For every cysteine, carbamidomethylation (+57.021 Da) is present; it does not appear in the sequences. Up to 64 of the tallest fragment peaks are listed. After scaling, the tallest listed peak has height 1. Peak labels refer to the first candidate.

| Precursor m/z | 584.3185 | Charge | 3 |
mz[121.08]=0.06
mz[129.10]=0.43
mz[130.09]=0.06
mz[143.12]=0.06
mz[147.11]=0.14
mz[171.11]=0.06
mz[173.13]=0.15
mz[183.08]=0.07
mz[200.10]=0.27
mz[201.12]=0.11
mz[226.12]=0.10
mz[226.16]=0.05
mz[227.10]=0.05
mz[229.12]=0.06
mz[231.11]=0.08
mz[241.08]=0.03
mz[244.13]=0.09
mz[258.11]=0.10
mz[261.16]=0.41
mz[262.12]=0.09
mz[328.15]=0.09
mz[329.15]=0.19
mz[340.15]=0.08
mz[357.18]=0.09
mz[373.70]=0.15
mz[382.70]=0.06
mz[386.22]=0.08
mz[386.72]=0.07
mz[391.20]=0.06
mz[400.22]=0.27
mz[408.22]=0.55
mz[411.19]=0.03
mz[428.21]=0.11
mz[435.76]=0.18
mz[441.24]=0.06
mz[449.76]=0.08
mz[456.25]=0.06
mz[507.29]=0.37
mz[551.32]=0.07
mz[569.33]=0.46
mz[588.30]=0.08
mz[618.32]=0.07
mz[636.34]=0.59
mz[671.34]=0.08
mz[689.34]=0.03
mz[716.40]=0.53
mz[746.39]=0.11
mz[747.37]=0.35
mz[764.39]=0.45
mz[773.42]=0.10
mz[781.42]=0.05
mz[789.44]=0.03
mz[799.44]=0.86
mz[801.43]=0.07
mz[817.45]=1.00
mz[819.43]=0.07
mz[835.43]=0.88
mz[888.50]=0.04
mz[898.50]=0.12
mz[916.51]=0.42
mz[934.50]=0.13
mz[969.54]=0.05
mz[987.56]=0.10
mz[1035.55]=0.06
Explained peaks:
mz,ion
147.11,y1
261.16,y2
408.22,y3
507.29,y4
636.34,y5
764.39,y6
382.70,y6++
835.43,y7
934.50,y8
1035.55,y9
226.16,b2
456.25,b4
569.33,b5
716.40,b6
817.45,b7
916.51,b8
987.56,b9
129.10,y1-H2O
130.09,y1-NH3
244.13,y2-NH3
391.20,y3-NH3
618.32,y5-H2O
746.39,y6-H2O
747.37,y6-NH3
373.70,y6-H2O++
551.32,b5-H2O
799.44,b7-H2O
400.22,b7-H2O++
898.50,b8-H2O
449.76,b8-H2O++
969.54,b9-H2O
789.44,a7
143.12,int VA-CO
171.11,int VA
173.13,int TV-CO
200.10,int AQ
201.12,int TV
227.10,int PE
229.12,int EV
258.11,int QE
262.12,int FN
328.15,int PET
329.15,int AQE
357.18,int QEV
428.21,int VAQE
441.24,int PETL
588.30,int PETLF
689.34,int PETLFT
Ranked matches: {"KPETLFTVAQEVFNK": "very high"}
PTMs: none | Elemental formula: C81H127N19O24 | Monoisotopic mass: 1749.9301 Da | Explained intensity: 90% | Bond coverage: 12 of 14 | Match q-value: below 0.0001 | From protein: Branched-chain alpha-keto acid dehydrogenase (GPY51_15780, A0A6L9JUI7) | Species: Photorhabdus laumondii | Order not fixed by the main ion series: K1-P2, E3-T4

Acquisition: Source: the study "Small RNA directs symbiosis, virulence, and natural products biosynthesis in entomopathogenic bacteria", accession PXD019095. Sampled organism(s): Photorhabdus laumondii. Proteolysis was carried out with trypsin. Measured on Q Exactive.